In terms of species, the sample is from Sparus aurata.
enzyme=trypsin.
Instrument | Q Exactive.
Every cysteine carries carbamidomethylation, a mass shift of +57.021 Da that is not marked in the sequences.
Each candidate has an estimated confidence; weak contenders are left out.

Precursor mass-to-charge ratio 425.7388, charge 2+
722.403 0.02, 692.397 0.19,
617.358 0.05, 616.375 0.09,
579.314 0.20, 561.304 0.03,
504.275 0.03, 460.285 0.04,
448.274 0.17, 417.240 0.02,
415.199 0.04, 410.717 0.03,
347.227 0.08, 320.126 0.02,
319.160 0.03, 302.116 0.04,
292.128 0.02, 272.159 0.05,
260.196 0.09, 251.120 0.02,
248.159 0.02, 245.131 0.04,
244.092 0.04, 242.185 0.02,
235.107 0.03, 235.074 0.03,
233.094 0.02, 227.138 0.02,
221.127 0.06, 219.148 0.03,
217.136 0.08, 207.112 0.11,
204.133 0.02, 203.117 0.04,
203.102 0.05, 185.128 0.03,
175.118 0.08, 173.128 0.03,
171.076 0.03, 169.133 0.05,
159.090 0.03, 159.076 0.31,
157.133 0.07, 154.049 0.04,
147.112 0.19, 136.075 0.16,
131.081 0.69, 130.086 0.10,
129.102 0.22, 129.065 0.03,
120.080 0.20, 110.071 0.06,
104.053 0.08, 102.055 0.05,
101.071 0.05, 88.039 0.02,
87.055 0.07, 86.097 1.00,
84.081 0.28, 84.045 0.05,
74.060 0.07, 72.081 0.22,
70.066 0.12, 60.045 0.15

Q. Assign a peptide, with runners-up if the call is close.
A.
#1 SALMTSLK, probability 99%

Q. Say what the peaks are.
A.
ion	m/z
y1	147.112
y2	260.196
y3	347.227
y4	448.274
y5	579.314
y6	692.397
b2	159.076
b3	272.159
y1-H2O	129.102
y1-NH3	130.086
y2-H2O	242.185
y5-H2O	561.304
a1	60.045
a2	131.081
internal AL-CO	157.133
internal AL	185.128
internal LM-CO	217.136
internal MT	233.094
internal LM	245.131
internal MTS-H2O	302.116
internal MTS	320.126
Imm-T	74.060
Imm-K-NH3	84.081
Imm-L/I	86.097
Imm-M	104.053